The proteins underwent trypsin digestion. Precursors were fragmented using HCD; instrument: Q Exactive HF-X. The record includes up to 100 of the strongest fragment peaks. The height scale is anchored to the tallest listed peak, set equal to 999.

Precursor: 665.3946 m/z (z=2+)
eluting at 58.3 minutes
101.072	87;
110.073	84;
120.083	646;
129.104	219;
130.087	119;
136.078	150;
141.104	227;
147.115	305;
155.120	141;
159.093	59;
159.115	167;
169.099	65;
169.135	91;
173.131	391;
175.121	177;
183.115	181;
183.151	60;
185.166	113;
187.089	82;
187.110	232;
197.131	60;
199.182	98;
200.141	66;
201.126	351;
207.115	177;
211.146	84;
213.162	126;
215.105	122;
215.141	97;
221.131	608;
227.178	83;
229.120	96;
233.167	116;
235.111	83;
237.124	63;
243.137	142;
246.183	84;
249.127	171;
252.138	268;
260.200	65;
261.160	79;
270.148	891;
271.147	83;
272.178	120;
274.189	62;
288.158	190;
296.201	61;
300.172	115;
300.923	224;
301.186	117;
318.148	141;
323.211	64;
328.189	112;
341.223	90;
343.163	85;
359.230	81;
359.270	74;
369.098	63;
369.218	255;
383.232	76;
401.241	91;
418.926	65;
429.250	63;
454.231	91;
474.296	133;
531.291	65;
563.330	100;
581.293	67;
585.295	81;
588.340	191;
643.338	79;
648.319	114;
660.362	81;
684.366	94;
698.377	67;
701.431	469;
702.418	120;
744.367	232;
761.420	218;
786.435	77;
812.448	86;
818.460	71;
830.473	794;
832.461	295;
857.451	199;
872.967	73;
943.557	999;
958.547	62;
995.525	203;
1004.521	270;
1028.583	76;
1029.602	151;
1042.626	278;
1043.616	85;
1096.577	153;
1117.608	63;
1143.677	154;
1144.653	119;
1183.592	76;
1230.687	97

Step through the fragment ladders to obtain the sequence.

A precursor at m/z 665.3946 with charge 2+ means a neutral mass of 1328.775 Da.

y ladder from the C-terminus, baseline water + proton = 19.018:
y1 147.115: +128.097 = K
y2 246.183: +99.068 = V
y3 359.270: +113.087 = L/I
y4 474.296: +115.026 = D
y5 588.340: +114.044 = N
y6 701.431: +113.091 = L/I
y7 830.473: +129.042 = E
y8 943.557: +113.084 = L/I
y9 1042.626: +99.069 = V
y10 1143.677: +101.051 = T
Final y -> MH+: 186.10 = a mass that would fit S + V

The b ions, taken from the N-terminus, build up from a proton (1.007):
b2 187.110: +186.103 = a mass that would fit S + V
b3 288.158: +101.048 = T

Partial sequence: [186.103 Da]TVLELNDLVK. L is written for L/I.

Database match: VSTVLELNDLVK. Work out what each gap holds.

The gap of 186.103 is VS, calculated 186.100.
Peptide mass: 1328.755 Da (calculated).

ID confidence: firm
Peak labels:
mz,ion
129.104,y(1)-H2O
130.087,y(1)-NH3
147.115,y(1)
159.115,a(2)
169.099,b(2)-H2O
187.110,b(2)
246.183,y(2)
270.148,b(3)-H2O
288.158,b(3)
343.163,LND internal
359.270,y(3)
369.218,b(4)-H2O
401.241,STVL internal
474.296,y(4)
563.330,y(10)-H2O^2
588.340,y(5)
701.431,y(6)
830.473,y(7)
943.557,y(8)
1042.626,y(9)
1143.677,y(10)
Probably mixed in: VDIFLYESFAK/2 at m/z 666.36, with b(2) 215.105, b(3) 328.189, y(6) 744.367, y(7) 857.451, y(8) 1004.521, y(9) 1117.608